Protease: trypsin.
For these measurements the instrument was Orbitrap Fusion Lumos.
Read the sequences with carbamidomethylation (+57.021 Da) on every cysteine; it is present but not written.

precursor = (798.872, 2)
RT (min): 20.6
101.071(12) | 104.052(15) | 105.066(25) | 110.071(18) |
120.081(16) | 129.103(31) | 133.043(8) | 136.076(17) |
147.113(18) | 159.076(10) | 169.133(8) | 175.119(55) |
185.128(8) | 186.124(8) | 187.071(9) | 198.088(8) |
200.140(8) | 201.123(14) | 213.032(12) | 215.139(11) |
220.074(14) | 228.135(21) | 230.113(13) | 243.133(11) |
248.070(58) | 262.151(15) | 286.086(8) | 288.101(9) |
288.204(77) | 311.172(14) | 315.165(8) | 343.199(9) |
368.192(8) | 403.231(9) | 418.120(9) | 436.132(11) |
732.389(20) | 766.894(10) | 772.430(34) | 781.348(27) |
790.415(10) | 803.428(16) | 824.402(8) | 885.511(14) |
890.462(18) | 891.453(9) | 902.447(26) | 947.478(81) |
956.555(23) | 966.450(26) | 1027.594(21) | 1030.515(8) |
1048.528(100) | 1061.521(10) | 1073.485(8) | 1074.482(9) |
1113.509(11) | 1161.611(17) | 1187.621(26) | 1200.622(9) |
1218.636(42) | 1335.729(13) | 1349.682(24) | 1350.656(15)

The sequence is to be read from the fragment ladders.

Precursor m/z 798.872, charge 2+, neutral mass 1595.729 Da.

The y ions, taken from the C-terminus, build up from water plus a proton (19.018):
y1 175.119: +156.101 = R
y2 288.204: +113.085 = L/I
y3 403.231: +115.027 = D
y ion 732.389: +329.158 = residues not identified by this step
y ion 803.428: +71.039 = A
y ion 890.462: +87.034 = S
y ion 947.478: +57.016 = G
y ion 1048.528: +101.050 = T
y ion 1161.611: +113.083 = L/I
y ion 1218.636: +57.025 = G
y ion 1349.682: +131.046 = M
Step from the last y ion to MH+: 247.05 = perhaps C(+57.02) + S (order unknown)

The b-ion series, read from the N-terminus, with a start of 1.007 (one proton):
b2 248.070: +247.063 = perhaps C(+57.02) + S (order unknown)
b4 436.132: +188.062 = perhaps G + M, or S + T (order unknown)

From these steps alone: [gap 247.063]MGLTGSA[gap 329.158]DLR. Read L as L or I.

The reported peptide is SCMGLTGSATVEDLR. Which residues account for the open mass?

247.063: SC[+57.0215], 247.063 by calculation
329.158: TVE, 329.159 by calculation
Peptide mass: 1595.728 Da (calculated).

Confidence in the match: 99%
Fragment annotation: 104.052 Imm-M; 133.043 Imm-C(cam); 159.076 internal TG; 175.119 y1; 201.123 internal TV; 215.139 internal LT; 220.074 a2; 248.070 b2; 288.204 y2; 403.231 y3; 418.120 b4-H2O; 436.132 b4; 732.389 y6; 803.428 y7; 890.462 y8; 947.478 y9; 1030.515 y10-H2O; 1048.528 y10; 1161.611 y11; 1200.622 y12-H2O; 1218.636 y12; 1349.682 y13